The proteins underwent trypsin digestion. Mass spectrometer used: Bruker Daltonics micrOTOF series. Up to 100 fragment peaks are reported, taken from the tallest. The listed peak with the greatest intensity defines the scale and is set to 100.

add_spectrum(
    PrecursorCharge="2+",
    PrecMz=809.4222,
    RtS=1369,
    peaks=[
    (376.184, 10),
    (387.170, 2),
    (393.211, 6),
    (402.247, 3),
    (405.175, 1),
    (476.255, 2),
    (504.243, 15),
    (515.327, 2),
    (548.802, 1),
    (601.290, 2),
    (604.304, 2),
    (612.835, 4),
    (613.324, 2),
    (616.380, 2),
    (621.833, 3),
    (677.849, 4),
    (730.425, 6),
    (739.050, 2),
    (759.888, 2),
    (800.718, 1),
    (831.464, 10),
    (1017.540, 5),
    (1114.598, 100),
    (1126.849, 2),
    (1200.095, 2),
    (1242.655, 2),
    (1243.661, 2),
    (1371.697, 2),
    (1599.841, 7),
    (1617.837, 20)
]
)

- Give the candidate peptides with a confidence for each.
  VFEQPWTNTLQVR (prob. 99%)

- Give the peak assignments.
  1114.598 y9+; 1617.837 precursor+; 504.243 b4+; 831.464 y7+; 376.184 b3+; 730.425 y6+; 1017.540 y8+; 612.835 y10-H2O++; 677.849 y11-NH3++; 621.833 y10++; 402.247 y3+; 1243.661 y10+ M+1; 1371.697 y11+; 616.380 y5+; 1242.655 y10+; 601.290 b5+; 759.888 y12++; 515.327 y4+; 613.324 y10-NH3++; 405.175 internal FEQ; 548.802 y9-H2O++

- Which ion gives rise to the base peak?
  m/z 1114.598 is y9+: the last 9 residues (PWTNTLQVR), charge 1+.

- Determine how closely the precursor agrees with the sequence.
  Error -0.8 ppm vs. calculated m/z 809.4228.